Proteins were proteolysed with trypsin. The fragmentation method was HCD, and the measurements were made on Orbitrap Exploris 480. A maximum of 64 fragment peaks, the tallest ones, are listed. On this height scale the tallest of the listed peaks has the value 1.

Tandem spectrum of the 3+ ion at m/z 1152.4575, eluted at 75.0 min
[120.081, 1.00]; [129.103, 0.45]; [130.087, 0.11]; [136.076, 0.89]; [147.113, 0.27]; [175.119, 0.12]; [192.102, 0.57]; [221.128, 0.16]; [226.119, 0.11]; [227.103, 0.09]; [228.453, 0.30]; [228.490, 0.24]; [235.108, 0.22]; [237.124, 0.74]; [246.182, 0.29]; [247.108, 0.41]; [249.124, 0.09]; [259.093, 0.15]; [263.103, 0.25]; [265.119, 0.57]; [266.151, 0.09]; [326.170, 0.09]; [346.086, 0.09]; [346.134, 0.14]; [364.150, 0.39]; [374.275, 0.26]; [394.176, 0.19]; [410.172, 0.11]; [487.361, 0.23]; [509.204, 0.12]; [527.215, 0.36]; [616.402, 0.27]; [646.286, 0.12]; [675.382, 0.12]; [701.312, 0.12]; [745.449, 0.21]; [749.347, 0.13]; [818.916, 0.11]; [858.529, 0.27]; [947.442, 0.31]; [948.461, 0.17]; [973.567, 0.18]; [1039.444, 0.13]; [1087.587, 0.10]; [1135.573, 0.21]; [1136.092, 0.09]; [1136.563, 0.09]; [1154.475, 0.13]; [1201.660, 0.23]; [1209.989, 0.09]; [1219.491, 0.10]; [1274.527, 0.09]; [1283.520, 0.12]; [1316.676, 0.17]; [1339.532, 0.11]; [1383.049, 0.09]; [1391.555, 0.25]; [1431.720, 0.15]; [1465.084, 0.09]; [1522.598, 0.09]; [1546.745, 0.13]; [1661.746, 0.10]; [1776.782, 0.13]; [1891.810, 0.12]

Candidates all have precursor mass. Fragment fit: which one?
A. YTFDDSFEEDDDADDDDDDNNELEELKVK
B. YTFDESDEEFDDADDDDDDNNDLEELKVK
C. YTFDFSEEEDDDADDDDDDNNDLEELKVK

Chosen: C (YTFDFSEEEDDDADDDDDDNNDLEELKVK). Matched b and y ions stand at 11 for A, 21 for B and 24 for C.

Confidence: firm, 99%
Marked peaks:
| m/z | ion |
|---|---|
| 120.081 | Imm-F |
| 129.103 | y1-H2O |
| 130.087 | y1-NH3 |
| 136.076 | Imm-Y |
| 147.113 | y1 |
| 221.128 | int TF-CO |
| 235.108 | int FS |
| 237.124 | a2 |
| 246.182 | y2 |
| 247.108 | b2-H2O |
| 249.124 | int TF |
| 259.093 | int EE |
| 263.103 | int FD |
| 265.119 | b2 |
| 346.086 | int DDD |
| 364.150 | int TFD |
| 374.275 | y3 |
| 394.176 | b3-H2O |
| 410.172 | int FDF |
| 487.361 | y4 |
| 509.204 | b4-H2O |
| 527.215 | b4 |
| 616.402 | y5 |
| 745.449 | y6 |
| 858.529 | y7 |
| 973.567 | y8 |
| 1039.444 | y18^2 |
| 1087.587 | y9 |
| 1154.475 | y20^2 |
| 1201.660 | y10 |
| 1209.989 | y21-H2O^2 |
| 1274.527 | y22-H2O^2 |
| 1283.520 | y22^2 |
| 1316.676 | y11 |
| 1339.532 | y23-NH3^2 |
| 1383.049 | y24-NH3^2 |
| 1391.555 | y24^2 |
| 1431.720 | y12 |
| 1465.084 | y25^2 |
| 1522.598 | y26^2 |
| 1546.745 | y13 |
| 1661.746 | y14 |
| 1776.782 | y15 |
| 1891.810 | y16 |